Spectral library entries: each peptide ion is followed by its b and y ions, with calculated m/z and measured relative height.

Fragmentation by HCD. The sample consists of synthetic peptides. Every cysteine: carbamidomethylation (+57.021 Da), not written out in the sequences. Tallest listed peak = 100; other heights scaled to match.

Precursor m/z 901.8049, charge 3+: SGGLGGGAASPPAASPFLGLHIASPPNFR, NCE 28
145.061   1 "b_2"
175.119   3 "y_1"
202.082   7 "b_3"
315.166   5 "b_4"
322.187   1 "y_2"
372.188   5 "b_5"
429.209   4 "b_6"
486.231   4 "b_7"
519.778   2 "y_9^2"
533.283   1 "y_4"
557.268   15 "b_8"
604.830   4 "y_11^2"
628.305   15 "b_9"
630.336   19 "y_5"
715.337   26 "b_10"
717.368   9 "y_6"
783.433   6 "y_14^2"
788.405   14 "y_7"
812.390   2 "b_11"
826.949   5 "y_15^2"
862.468   3 "y_16^2"
897.986   2 "y_17^2"
901.489   7 "y_8"
901.963   24 "b_21^2"
946.513   11 "y_18^2"
995.039   100 "y_19^2"
1038.548   30 "y_9"
1038.555   30 "y_20^2"
1051.517   2 "b_14"
1074.073   9 "y_21^2"
1109.592   4 "y_22^2"
1138.103   3 "y_23^2"
1166.614   2 "y_24^2"
1195.124   3 "y_25^2"
1208.653   5 "y_11"
1565.859   5 "y_14"
1652.891   2 "y_15"

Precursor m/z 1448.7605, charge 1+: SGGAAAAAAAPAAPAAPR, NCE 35
145.061   1 "b_2"
175.119   18 "y_1"
202.082   3 "b_3"
272.172   62 "y_2"
273.119   8 "b_4"
343.209   33 "y_3"
344.156   22 "b_5"
414.246   6 "y_4"
415.194   45 "b_6"
486.231   68 "b_7"
511.299   84 "y_5"
557.268   80 "b_8"
582.336   42 "y_6"
628.305   100 "b_9"
653.373   5 "y_7"
699.342   72 "b_10"
750.426   72 "y_8"
796.395   15 "b_11"
821.463   29 "y_9"
867.432   18 "b_12"
892.500   19 "y_10"
938.469   25 "b_13"
963.537   17 "y_11"
1034.574   14 "y_12"
1035.522   3 "b_14"
1105.611   10 "y_13"
1106.559   3 "b_15"
1176.648   10 "y_14"
1177.596   6 "b_16"
1247.686   5 "y_15"
1304.707   12 "y_16"
1361.728   2 "y_17"

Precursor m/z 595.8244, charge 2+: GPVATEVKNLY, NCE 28
155.081   98 "b_2"
182.081   45 "y_1"
254.150   73 "b_3"
295.165   18 "y_2"
325.187   41 "b_4"
409.208   5 "y_3"
426.235   16 "b_5"
448.745   8 "b_9^2"
505.287   13 "b_10^2"
537.303   38 "y_4"
555.277   11 "b_6"
567.314   14 "y_10^2"
636.372   36 "y_5"
654.346   12 "b_7"
765.414   35 "y_6"
782.441   12 "b_8"
866.462   86 "y_7"
896.484   40 "b_9"
937.499   100 "y_8"
1009.568   33 "b_10"
1036.567   23 "y_9"

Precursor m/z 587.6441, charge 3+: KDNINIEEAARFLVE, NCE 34
148.060   100 "y_1"
244.129   5 "b_2"
247.129   33 "y_2"
293.153   4 "b_5^2"
349.695   2 "b_6^2"
358.172   6 "b_3"
414.217   2 "b_7^2"
471.256   12 "b_4"
478.738   1 "b_8^2"
507.281   1 "y_4"
514.256   1 "b_9^2"
585.299   21 "b_5"
627.826   25 "b_11^2"
645.838   1 "y_11^2"
663.382   6 "y_5"
698.383   21 "b_6"
701.360   35 "b_12^2"
734.420   14 "y_6"
757.902   41 "b_13^2"
759.402   4 "y_13^2"
805.457   17 "y_7"
807.436   14 "b_14^2"
827.426   7 "b_7"
934.499   20 "y_8"
956.468   3 "b_8"
1027.505   2 "b_9"
1063.542   5 "y_9"

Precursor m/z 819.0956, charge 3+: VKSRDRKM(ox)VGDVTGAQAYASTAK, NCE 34
147.113   56 "y_1"
218.150   46 "y_2"
319.198   47 "y_3"
406.230   50 "y_4"
477.267   24 "y_5"
586.331   22 "b_5"
640.330   18 "y_6"
644.843   61 "b_11^2"
773.412   22 "b_14^2"
808.930   54 "b_15^2"
872.960   50 "b_16^2"
908.478   100 "b_17^2"
967.484   22 "y_10"
990.010   29 "b_18^2"
1025.529   17 "b_19^2"
1155.087   17 "b_22^2"
1167.600   26 "y_12"

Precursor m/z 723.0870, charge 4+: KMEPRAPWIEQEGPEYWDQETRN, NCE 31
133.061   13 "y_1"
260.143   3 "b_2"
289.162   14 "y_2"
324.159   3 "y_5^2"
357.192   1 "b_6^2"
381.672   3 "y_6^2"
389.185   10 "b_3"
390.210   45 "y_3"
413.550   1 "b_10^3"
456.236   1 "b_11^3"
474.712   10 "y_7^2"
498.758   7 "b_8^2"
499.250   7 "b_12^3"
518.257   3 "b_13^3"
519.252   37 "y_4"
550.608   1 "b_14^3"
555.300   16 "b_9^2"
556.244   4 "y_8^2"
593.622   2 "b_15^3"
619.821   18 "b_10^2"
642.339   2 "b_5"
647.311   56 "y_5"
669.291   8 "y_10^2"
683.850   23 "b_11^2"
697.802   1 "y_11^2"
710.003   2 "b_17^3"
713.376   5 "b_6"
748.372   25 "b_12^2"
762.338   100 "y_6"
776.882   59 "b_13^2"
825.409   4 "b_14^2"
834.388   2 "y_20^3"
889.930   71 "b_15^2"
919.762   2 "b_22^3"
948.417   49 "y_7"
971.462   35 "b_16^2"
996.508   3 "b_8"
1064.501   3 "b_17^2"
1109.592   7 "b_9"
1111.480   16 "y_8"
1122.015   3 "b_18^2"
1186.044   1 "b_19^2"
1238.635   7 "b_10"
1240.523   4 "y_9"
1337.576   1 "y_10"
1366.694   3 "b_11"
1495.736   2 "b_12"
1552.758   2 "b_13"

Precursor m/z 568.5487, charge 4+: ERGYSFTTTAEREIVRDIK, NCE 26
147.113   14 "y_1"
260.197   47 "y_2"
297.138   2 "b_5^2"
370.672   1 "b_6^2"
372.242   1 "y_6^2"
421.196   5 "b_7^2"
443.921   2 "y_11^3"
477.604   6 "y_12^3"
506.236   2 "b_4"
511.286   7 "y_13^3"
560.309   20 "y_14^3"
579.336   2 "y_9^2"
589.320   1 "y_15^3"
593.268   15 "b_5"
614.854   10 "y_10^2"
630.393   1 "y_5"
665.378   22 "y_11^2"
671.333   100 "b_17^3"
709.027   3 "b_18^3"
715.902   33 "y_12^2"
740.336   11 "b_6"
766.426   20 "y_13^2"
841.384   4 "b_7"

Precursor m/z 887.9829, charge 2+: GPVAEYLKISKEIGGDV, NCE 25
118.086   3 "y_1"
155.081   20 "b_2"
233.113   6 "y_2"
254.150   31 "b_3"
290.135   6 "y_3"
325.187   23 "b_4"
347.156   15 "y_4"
454.230   24 "b_5"
460.240   31 "y_5"
589.283   20 "y_6"
617.293   32 "b_6"
658.366   27 "b_12^2"
661.372   5 "y_12^2"
714.909   56 "b_13^2"
717.378   22 "y_7"
725.893   6 "y_13^2"
730.377   42 "b_7"
743.419   20 "b_14^2"
761.412   30 "y_14^2"
771.930   14 "b_15^2"
804.410   45 "y_8"
829.443   100 "b_16^2"
858.472   18 "b_8"
859.472   9 "y_16^2"
917.494   36 "y_9"
971.556   36 "b_9"
1045.589   44 "y_10"
1058.588   19 "b_10"
1158.673   27 "y_11"
1186.683   8 "b_11"
1315.726   12 "b_12"
1321.736   21 "y_12"
1428.810   6 "b_13"
1450.779   6 "y_13"
1521.816   5 "y_14"